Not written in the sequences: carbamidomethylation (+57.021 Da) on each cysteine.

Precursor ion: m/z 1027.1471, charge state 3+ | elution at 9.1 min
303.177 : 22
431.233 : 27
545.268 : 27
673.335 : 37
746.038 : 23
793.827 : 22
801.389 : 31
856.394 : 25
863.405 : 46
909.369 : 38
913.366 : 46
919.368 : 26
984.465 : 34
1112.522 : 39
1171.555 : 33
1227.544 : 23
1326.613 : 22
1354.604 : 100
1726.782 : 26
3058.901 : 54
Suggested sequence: RGNQSGQQQQNQPSQQNNQQQQNQGAR (confidence 0.90)
Modifications: none; Precursor error: +4.0 ppm; Matched intensity: 56%; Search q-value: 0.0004; Source protein: K Homology domain-containing protein (imph-1, K8FE02); Position in protein: 136-162; Precursor neutral mass: 3078.419 Da
Interpreted peaks: 303.177 -> y3, 431.233 -> y4, 673.335 -> y6, 801.389 -> y7, 1171.555 -> y10, 863.405 -> y15^2, 856.394 -> b8, 984.465 -> b9, 1112.522 -> b10, 1354.604 -> b12

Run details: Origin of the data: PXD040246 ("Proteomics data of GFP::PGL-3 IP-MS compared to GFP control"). The material is from Caenorhabditis elegans. Recorded for this sample: material: embryos; treatment: heat stress (26 °C); extract: GFP-Trap immunoprecipitation. Cleavage enzyme: trypsin. Acquisition details: instrument Orbitrap Exploris 480, fragmentation HCD.